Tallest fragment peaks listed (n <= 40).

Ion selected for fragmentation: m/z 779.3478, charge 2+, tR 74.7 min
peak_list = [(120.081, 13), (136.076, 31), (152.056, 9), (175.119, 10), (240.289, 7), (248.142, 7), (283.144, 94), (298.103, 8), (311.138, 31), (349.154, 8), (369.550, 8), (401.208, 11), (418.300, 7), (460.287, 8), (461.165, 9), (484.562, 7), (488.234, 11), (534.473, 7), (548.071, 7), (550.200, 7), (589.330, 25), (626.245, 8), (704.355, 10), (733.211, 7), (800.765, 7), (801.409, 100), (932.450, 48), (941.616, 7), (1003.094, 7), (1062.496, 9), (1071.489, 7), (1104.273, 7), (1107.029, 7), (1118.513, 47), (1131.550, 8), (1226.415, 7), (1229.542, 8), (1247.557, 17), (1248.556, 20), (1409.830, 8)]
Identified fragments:
* 175.119 = y1 +R
* 460.287 = y4 +ATI
* 589.330 = y5 +E
* 704.355 = y6 +D
* 801.409 = y7 +P
* 401.208 = y7++
* 932.450 = y8 +M
* 1118.513 = y10 +GE
* 1247.557 = y11 +E
* 311.138 = b2 +YF
* 626.245 = b5 +EGE
* 1229.542 = y11-H2O
* 283.144 = a2
* 120.081 = imm. F
* 136.076 = imm. Y
* 1248.556 = y11 iso1
Hits:
1. YFEGEMPDEATIR (prob. 99%)
Calculated mass: 1556.6817 Da
Mass error: -0.4 ppm
Explained intensity: 72%
Bond coverage: 8 of 12
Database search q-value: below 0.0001
Taxon: Chlamydomonas reinhardtii
Residues the ladder does not order: Y1-F2, G4-E5, A10-I12

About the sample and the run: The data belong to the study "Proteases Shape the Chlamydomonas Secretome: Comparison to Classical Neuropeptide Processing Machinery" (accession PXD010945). Derived from Chlamydomonas reinhardtii. Sample details: material: soluble secretome of mating gametes; extract: SDS-PAGE gel slice, tryptic digest. The digesting enzyme was trypsin. The peptides were measured on Orbitrap Fusion.